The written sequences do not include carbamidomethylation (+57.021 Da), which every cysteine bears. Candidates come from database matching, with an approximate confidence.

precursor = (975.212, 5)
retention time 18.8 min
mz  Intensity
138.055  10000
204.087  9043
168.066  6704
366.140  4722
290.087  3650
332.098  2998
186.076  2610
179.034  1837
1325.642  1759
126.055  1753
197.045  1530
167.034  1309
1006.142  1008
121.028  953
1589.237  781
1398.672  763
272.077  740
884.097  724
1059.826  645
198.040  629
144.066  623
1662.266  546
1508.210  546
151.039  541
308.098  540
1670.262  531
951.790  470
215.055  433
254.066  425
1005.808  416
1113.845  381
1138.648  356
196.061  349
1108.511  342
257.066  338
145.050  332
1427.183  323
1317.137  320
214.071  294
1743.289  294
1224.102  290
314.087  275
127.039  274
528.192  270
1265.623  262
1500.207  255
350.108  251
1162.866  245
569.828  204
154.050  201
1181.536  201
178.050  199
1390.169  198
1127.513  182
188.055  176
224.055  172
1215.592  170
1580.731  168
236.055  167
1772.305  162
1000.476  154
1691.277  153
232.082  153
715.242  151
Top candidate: no confident match
Measured neutral mass: 4871.024 Da

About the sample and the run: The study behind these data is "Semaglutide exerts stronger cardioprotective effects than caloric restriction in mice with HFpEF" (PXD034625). Organism of origin: Mus musculus. Digest: trypsin. MS2 fragmentation method: HCD.